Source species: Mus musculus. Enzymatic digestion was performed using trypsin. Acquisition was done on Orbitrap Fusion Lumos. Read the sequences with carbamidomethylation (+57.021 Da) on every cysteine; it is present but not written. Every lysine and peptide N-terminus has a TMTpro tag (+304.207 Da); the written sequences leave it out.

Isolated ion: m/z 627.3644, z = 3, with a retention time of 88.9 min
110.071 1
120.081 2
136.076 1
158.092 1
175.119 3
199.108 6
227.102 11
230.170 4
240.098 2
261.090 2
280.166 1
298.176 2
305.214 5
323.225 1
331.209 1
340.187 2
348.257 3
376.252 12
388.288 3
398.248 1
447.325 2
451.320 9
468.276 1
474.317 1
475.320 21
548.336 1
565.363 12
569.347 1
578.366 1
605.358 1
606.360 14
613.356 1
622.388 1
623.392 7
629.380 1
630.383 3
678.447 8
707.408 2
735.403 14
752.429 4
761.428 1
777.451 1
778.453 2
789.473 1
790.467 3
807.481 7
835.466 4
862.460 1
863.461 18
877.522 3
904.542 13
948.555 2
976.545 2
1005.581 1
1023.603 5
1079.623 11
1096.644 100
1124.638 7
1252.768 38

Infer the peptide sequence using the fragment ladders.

The precursor ion at m/z 627.3644 carries charge 3+, so its neutral mass is 1879.071 Da.

y series, read from the C-terminus, beginning at water plus a proton (19.018):
y1 451.320: +432.302 = K(+304.21)
y2 565.363: +114.043 = N
y3 678.447: +113.084 = L/I
y5 904.542: +226.095 = possibly E + P (order not shown)
How far from the last y ion to MH+? 975.54 = a gap, not read here

b series, read from the N-terminus, starting from a proton (1.007):
b1 376.252: +375.245 = A with the terminal +304.21
b2 475.320: +99.068 = V
b3 606.360: +131.040 = M
b4 735.403: +129.043 = E
b5 863.461: +128.058 = Q
b6 976.545: +113.084 = L/I

Partial sequence: AVMEQL<gap 226.095>LNK. L is written for L/I.

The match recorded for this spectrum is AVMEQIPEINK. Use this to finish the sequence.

PE weighs 226.095, for the gap of 226.095.
Calculated mass 1879.073 Da; observed 1879.071 Da.

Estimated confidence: 99%
Fragment ions:
- y1, 451.320
- y2, 565.363
- y3, 678.447
- y5, 904.542
- b1, 376.252
- b2, 475.320
- b3, 606.360
- b4, 735.403
- b5, 863.461
- b6, 976.545
- y2-NH3, 548.336
- y4-H2O, 789.473
- y4-NH3, 790.467
- a1, 348.257
- a2, 447.325
- a3, 578.366
- a4, 707.408
- a5, 835.466
- a6, 948.555
- internal-IPE, 340.187
- cleaved tag, 305.214